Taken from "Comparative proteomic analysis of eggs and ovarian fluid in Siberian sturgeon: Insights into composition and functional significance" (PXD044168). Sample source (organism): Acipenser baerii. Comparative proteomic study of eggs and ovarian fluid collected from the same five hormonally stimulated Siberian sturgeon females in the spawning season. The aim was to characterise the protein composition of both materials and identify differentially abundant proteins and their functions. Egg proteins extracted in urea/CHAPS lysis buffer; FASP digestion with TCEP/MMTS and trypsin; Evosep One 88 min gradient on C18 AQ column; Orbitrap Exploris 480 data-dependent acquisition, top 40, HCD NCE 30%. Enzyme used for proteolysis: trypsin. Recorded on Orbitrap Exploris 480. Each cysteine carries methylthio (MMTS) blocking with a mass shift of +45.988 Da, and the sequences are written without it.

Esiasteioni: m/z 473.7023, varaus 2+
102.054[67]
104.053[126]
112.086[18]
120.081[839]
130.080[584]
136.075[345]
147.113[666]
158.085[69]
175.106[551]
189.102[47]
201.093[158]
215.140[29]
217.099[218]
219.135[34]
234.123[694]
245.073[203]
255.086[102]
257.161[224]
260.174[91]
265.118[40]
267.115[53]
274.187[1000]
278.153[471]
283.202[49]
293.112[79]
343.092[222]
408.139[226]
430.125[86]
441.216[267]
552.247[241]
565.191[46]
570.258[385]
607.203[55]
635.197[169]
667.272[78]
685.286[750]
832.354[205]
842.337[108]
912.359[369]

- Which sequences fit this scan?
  {"NFDEYMK": 0.99}

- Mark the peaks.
  102.054 [imm E], 104.053 [imm M], 120.081 [imm F], 136.075 [imm Y], 147.113 [y1], 234.123 [a2], 265.118 [internal EY-CO], 278.153 [y2], 293.112 [internal EY], 408.139 [internal DEY], 441.216 [y3], 552.247 [y4-H2O], 570.258 [y4], 667.272 [y5-H2O], 685.286 [y5], 832.354 [y6]

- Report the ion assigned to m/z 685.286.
  m/z 685.286 is y5: the last 5 residues (DEYMK), charge 1+.

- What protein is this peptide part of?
  Acid sphingomyelinase-like phosphodiesterase 3a (EOD39_2381, A0A444U1S2, Acipenser ruthenus), residues 16 to 22 (other genes whose proteins hold it: 2).

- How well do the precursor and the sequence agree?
  Error -0.2 ppm vs. calculated m/z 473.7024.

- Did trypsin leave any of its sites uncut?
  None.